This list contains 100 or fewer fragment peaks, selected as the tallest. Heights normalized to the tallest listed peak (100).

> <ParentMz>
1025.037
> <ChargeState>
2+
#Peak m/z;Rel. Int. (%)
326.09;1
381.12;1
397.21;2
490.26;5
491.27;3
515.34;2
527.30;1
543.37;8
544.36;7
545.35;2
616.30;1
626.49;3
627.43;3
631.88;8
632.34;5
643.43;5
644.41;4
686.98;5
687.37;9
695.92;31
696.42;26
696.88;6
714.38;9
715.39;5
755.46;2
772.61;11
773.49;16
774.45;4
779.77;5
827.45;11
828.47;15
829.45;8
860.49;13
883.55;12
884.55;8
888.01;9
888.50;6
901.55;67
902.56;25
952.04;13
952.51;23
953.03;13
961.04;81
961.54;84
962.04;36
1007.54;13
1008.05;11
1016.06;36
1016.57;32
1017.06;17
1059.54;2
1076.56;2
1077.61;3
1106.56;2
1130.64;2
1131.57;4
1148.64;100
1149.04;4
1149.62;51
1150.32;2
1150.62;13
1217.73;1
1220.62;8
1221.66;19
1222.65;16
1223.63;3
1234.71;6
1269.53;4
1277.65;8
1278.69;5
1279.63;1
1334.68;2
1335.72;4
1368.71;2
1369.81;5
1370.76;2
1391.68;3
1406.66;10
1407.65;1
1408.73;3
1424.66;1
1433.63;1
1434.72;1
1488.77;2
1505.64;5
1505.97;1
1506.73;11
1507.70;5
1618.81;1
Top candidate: LSETLDRAFDEEVIRQK (confidence 99%)
Modifications: none | Elemental formula: C88H145N25O31 | Monoisotopic mass: 2048.0538 Da | Backbone bonds with an ion: 9 of 16 | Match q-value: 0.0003 | From protein: Uncharacterized protein (BAE27_03725, A0A1E7YPW4) | Protein positions: 93-109 | Order not shown by the fragments: L1-E3, T4-D6, A8-F9, V13-R15
Peak identities: 626.49 is y5-NH3 | 643.43 is y5 | 695.92 is y11^2+ | 755.46 is y6-NH3 | 772.61 is y6 | 860.49 is y14^2+ | 883.55 is y7-H2O | 888.01 is b15^2+ | 901.55 is y7 | 902.56 is y7 isotope | 952.04 is b16^2+ | 1016.06 is prec-H2O^2+ | 1016.57 is y8 | 1130.64 is b10-H2O | 1131.57 is b10-NH3 | 1148.64 is b10 | 1234.71 is y10 | 1277.65 is b11 | 1278.69 is b11 isotope | 1406.66 is b12 | 1407.65 is b12 isotope

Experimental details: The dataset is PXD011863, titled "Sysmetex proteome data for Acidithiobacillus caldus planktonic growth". Sample origin: Acidithiobacillus caldus. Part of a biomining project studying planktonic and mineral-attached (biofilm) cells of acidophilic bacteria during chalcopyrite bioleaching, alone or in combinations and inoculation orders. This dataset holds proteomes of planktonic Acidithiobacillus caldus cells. Sample details: material: planktonic cells. Digestion: trypsin. The experiment used LTQ Orbitrap Elite as its mass spectrometer. The fragment scans are low resolution (about ±0.5 m/z).